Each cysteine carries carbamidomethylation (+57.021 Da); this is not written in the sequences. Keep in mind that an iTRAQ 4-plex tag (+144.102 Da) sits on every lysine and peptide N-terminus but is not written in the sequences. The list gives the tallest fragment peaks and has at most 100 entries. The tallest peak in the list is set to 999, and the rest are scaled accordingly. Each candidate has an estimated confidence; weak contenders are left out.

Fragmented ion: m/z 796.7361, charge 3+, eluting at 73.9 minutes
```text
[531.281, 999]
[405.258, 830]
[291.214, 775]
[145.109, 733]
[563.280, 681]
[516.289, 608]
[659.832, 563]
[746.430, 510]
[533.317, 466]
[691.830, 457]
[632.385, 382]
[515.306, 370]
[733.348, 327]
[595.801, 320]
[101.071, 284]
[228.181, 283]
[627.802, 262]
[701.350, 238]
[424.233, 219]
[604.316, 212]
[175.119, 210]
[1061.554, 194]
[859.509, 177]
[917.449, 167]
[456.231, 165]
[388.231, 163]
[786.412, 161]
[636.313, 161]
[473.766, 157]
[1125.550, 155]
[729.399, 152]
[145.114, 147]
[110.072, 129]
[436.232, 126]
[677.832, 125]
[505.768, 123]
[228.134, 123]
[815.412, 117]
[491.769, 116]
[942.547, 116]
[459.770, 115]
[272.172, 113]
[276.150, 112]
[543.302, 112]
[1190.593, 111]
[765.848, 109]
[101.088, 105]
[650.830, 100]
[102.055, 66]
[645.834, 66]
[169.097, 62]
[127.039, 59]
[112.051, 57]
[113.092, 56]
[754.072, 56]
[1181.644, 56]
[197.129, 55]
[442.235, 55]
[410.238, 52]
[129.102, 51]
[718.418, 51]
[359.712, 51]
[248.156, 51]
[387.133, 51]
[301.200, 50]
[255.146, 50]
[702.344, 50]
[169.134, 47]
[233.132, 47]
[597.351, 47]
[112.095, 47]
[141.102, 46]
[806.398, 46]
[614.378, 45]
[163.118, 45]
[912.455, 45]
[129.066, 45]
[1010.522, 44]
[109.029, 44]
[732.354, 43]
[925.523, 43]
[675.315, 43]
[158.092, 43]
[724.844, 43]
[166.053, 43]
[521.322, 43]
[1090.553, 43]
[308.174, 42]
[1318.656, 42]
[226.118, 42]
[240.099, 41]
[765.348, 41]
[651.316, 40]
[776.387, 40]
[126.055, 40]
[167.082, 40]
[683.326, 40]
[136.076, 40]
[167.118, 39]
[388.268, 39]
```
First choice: MSM[Oxidation]KEVDEQM[Oxidation]LNVQNK
Certainty: 70%
Alternative assignments: M[Oxidation]SMKEVDEQM[Oxidation]LNVQNK (25%)
Assigned peaks under the best match:
405.258  y2
291.214  y1
145.109  cleaved tag
563.280  b7++
516.289  y3-NH3
746.430  y5
533.317  y3
691.830  b9++
632.385  y4
515.306  y3-H2O
101.071  imm. Q
627.802  b8++
1061.554  b7-CH4SO
859.509  y6
456.231  b5++
388.231  y2-NH3
636.313  internal SM[Oxidation]KE
1125.550  b7
729.399  y5-NH3
505.768  b6++
942.547  y7-CH4SO
276.150  b1
1190.593  b8-CH4SO
102.055  imm. E
718.418  b4-CH4SO
248.156  a1
614.378  y4-H2O
1010.522  b6
1318.656  b9-CH4SO
765.348  b10++

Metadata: The sample material stems from Mus musculus. Experimental condition: material: primary astrocytes; extract: singly phosphorylated peptides; fraction: 2. Digestion enzyme: trypsin. Spectrometer: Q Exactive.